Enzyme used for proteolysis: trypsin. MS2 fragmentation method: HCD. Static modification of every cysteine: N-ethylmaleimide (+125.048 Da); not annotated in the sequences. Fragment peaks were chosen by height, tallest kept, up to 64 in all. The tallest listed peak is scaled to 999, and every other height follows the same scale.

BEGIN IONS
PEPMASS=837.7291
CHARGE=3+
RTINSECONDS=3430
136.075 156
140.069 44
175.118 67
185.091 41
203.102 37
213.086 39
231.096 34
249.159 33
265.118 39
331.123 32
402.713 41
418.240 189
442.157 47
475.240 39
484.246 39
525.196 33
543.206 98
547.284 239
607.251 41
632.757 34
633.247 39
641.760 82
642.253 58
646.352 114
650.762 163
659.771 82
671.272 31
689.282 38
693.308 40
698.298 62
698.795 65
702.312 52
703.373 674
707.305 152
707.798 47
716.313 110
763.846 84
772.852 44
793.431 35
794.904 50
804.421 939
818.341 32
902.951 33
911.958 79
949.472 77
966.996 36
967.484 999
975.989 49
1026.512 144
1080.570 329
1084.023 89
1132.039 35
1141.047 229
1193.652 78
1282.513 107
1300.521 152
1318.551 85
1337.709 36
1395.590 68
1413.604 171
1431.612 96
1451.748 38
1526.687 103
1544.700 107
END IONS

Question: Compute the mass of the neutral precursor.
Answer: 2510.165 Da = 3 × (m/z − 1.00728).

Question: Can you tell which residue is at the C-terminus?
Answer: Residue: arginine (R).

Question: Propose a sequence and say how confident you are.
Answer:
1) ETNDTQFSHNGSLLYTGVEGSVR	confident

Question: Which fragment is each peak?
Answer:
Y immonium 136.075
y1 175.118
a2 203.102
b2-18 213.086
b2 231.096
int(YT) 265.118
int(TND) 331.123
y8^2 402.713
y4 418.240
b4-18 442.157
y9-18^2 475.240
y9^2 484.246
b5-18 543.206
y5 547.284
b11-18^2 607.251
y6 646.352
b12-18^2 650.762
b12^2 659.771
y7 703.373
b13-18^2 707.305
b13-17^2 707.798
b13^2 716.313
b14-18^2 763.846
b14^2 772.852
y15^2 794.904
y8 804.421
y17-18^2 902.951
y17^2 911.958
y9-18 949.472
y9 967.484
y18^2 975.989
y19^2 1026.512
y10 1080.570
y20^2 1084.023
y21-18^2 1132.039
y21^2 1141.047
y11 1193.652
b12-18 1300.521
y13 1337.709
b13-18 1413.604
b13 1431.612
y14 1451.748
b14-18 1526.687
b14 1544.700